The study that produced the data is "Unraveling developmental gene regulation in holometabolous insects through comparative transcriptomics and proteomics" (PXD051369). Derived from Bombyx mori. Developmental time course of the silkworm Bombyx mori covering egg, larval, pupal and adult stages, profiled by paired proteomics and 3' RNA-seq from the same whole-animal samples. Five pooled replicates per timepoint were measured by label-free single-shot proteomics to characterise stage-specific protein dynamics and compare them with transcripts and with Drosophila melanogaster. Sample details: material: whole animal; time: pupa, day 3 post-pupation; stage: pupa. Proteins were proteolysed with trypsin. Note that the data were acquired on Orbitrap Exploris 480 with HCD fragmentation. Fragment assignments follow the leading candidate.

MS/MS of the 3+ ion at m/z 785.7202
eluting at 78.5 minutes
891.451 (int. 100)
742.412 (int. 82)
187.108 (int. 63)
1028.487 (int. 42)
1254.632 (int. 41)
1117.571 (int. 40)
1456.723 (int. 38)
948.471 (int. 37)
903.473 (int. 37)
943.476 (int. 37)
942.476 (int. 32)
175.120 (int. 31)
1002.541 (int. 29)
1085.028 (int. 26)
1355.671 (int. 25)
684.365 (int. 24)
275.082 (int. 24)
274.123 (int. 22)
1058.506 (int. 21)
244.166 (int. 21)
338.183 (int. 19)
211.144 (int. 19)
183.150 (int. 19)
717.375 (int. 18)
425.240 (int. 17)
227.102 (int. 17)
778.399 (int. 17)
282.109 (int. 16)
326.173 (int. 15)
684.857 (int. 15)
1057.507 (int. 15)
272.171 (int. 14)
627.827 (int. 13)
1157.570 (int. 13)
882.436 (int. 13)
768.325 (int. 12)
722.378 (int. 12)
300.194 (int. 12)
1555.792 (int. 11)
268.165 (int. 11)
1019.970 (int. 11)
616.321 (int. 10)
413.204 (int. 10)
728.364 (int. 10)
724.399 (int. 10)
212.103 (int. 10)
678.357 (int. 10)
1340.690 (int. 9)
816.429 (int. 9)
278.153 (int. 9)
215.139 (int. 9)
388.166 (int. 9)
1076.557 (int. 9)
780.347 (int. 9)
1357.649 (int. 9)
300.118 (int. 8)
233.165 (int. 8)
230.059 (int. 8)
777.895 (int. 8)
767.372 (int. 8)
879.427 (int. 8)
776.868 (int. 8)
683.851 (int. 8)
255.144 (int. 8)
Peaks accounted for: 175.120 y1; 272.171 y2; 616.321 y5; 717.375 y6; 903.473 y8; 1002.541 y9; 1117.571 y10; 1254.632 y11; 627.827 y11++; 1355.671 y12; 1456.723 y13; 1555.792 y14; 778.399 y14++; 891.451 y16++; 948.471 y17++; 1028.487 y18++; 1085.028 y19++; 187.108 b2; 300.194 b3; 255.144 y2-NH3; 882.436 y16-H2O++; 1019.970 y18-NH3++; 183.150 int LP-CO; 211.144 int LP; 212.103 int NP; 227.102 int PE; 274.123 int IC[Carbamidomethyl]; 275.082 int C[Carbamidomethyl]N; 326.173 int PEV; 388.166 int IC[Carbamidomethyl]N
Candidate sequences:
1. SVIC[Carbamidomethyl]NPEVTTHDVSVTC[Carbamidomethyl]ALPR	99%
Mods: carbamidomethylation on C4 and carbamidomethylation on C17
Error: +1.2 ppm
Explained intensity: 60%
Precursor neutral mass: 2354.139 Da